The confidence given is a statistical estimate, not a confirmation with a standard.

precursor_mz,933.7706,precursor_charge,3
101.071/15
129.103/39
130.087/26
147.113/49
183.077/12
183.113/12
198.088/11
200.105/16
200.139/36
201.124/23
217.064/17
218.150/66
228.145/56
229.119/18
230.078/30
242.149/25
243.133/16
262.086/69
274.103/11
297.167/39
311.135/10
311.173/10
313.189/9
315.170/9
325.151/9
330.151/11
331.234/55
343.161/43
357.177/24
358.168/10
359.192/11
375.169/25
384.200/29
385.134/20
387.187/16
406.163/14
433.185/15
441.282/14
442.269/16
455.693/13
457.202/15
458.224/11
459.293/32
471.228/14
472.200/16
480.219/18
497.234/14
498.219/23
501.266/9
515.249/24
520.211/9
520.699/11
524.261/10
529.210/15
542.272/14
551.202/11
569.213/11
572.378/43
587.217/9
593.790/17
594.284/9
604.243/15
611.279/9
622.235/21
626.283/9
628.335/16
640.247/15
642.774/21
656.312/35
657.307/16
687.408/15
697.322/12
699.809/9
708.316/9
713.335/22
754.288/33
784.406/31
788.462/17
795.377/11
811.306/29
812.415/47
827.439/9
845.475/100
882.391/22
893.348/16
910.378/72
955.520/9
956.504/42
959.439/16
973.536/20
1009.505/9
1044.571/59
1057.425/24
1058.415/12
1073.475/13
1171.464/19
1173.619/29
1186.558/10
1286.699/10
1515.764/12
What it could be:
1. RAS[+79.9663]SSANGVM[+15.9949]NINDLEAQGTDLQIAK | very likely
2. RASS[+79.9663]SANGVM[+15.9949]NINDLEAQGTDLQIAK | long shot
The fragments leave the site open.
Modified residues: phosphorylation on S3 and oxidation on M10 | Calculated mass: 2798.2906 Da | Backbone bonds with an ion: 21 of 25 | Protein: DUF6699 domain-containing protein (NCU05498, Q7S6U1) | Order not fixed by the main ion series: R1-A2, S3-S5, N13-D14
Ions assigned (first sequence): 845.48: y8 | 910.38: b9 | 262.09: int. M[+15.9949]N | 218.15: y2 | 1044.57: y10 | 228.15: b2 | 331.23: y3 | 147.11: y1 | 812.42: b9-H3PO4 | 343.16: int. IND | 572.38: y5 | 956.50: y9-NH3 | 297.17: b3-H3PO4 | 129.10: y1-H2O | 200.14: y2-H2O | 656.31: b7-H3PO4 | 754.29: b7 | 459.29: y4 | 230.08: int. ND | 1173.62: y11 | 384.20: b4-H3PO4 | 811.31: b8 | 130.09: y1-NH3 | 242.15: int. LQ | 375.17: int. M[+15.9949]NI | 357.18: b8-H3PO4^2+ | 1057.43: b10 | 201.12: y2-NH3 | 882.39: a9 | 713.34: b8-H3PO4 | 622.24: b6-H2O | 642.77: b12^2+ | 973.54: y9 | 1171.46: b11 | 480.22: b10-H3PO4^2+ | 229.12: int. DL | 788.46: y7 | 593.79: b12-H3PO4^2+ | 893.35: b9-NH3 | 959.44: b10-H3PO4 | 442.27: y4-NH3 | 243.13: int. LE | 200.11: int. AQ | 387.19: int. GTDL | 457.20: int. NIND | 101.07: immonium Q | 687.41: y6 | 640.25: b6 | 529.21: b10^2+ | 441.28: y4-H2O | 471.23: b5-H3PO4 | 542.27: b6-H3PO4 | 406.16: b8^2+ | 455.69: b9^2+ | 1073.48: b11-H3PO4 | 1515.76: y14 | 520.70: b10-NH3^2+ | 569.21: b5 | 458.22: int. TDLQ | 274.10: int. GTD | 551.20: b5-H2O | 1186.56: b12-H3PO4 | 1286.70: y12 | 708.32: b14-H3PO4^2+ | 955.52: y9-H2O | 520.21: b10-H2O^2+ | 313.19: int. QIA

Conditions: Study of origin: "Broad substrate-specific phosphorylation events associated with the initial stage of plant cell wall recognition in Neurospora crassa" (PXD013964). The sample originates from Neurospora crassa. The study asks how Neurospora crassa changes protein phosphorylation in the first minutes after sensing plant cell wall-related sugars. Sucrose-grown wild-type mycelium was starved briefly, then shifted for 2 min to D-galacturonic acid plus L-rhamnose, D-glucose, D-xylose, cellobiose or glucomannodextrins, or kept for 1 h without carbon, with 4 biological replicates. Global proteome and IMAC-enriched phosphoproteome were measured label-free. Recorded for this sample: strain: FGSC 2489; genotype: wild type; medium: Vogel's salts, pre-grown on 2% sucrose; treatment: D-glucose; dose: 2 mM; time: 2 minute; extract: IMAC phosphopeptide enrichment. The protein sample was treated with trypsin for digestion. Acquisition was done on Q Exactive.